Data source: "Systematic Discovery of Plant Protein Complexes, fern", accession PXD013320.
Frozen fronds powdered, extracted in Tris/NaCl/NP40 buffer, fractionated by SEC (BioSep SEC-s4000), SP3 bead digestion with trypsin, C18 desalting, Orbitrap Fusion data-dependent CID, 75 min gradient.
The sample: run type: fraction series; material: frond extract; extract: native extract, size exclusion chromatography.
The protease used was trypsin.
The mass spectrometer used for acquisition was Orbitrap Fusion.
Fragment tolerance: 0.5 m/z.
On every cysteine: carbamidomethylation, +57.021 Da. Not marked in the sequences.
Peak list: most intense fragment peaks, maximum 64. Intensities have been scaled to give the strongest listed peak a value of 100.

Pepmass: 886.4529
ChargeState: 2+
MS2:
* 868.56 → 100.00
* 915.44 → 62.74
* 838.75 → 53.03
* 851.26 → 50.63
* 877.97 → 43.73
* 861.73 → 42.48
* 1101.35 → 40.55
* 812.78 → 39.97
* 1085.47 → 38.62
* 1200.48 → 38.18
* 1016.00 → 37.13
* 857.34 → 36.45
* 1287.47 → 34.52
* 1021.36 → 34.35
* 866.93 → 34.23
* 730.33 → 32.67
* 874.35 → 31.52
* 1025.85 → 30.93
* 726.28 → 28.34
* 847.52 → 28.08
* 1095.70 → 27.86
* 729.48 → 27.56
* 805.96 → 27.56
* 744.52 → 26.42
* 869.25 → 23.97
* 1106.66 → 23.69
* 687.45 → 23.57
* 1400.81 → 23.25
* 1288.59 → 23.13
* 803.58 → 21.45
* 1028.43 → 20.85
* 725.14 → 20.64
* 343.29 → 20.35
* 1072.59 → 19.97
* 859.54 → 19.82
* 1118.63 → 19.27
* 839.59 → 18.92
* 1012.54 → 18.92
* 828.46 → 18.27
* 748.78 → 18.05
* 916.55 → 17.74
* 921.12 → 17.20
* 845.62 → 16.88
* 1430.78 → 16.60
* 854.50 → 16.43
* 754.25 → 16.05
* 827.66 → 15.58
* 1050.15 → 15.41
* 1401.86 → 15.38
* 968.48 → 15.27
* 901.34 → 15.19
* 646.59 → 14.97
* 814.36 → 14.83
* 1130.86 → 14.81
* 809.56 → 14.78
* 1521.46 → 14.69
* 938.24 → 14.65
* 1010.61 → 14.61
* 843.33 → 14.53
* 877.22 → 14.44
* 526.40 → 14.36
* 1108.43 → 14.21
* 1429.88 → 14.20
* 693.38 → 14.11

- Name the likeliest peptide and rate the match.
  EEILSDGLSVQEEPVK
Confidence: very high
Other contenders: none

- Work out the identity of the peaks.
  343.29: y3
729.48: y6
828.46: y7
915.44: y8
1028.43: y9
1085.47: y10
1200.48: y11
1287.47: y12
1400.81: y13
687.45: b6
857.34: b8
726.28: b7-H2O
877.22: precursor-H2O++
916.55: y8 iso1
1288.59: y12 iso1
1401.86: y13 iso1

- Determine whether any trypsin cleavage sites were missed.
  Zero.

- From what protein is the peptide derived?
  Carboxypeptidase Q (KP509_15G019300, A0A8T2T3J2), residues 100 to 115.

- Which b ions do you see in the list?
  b6 and b8.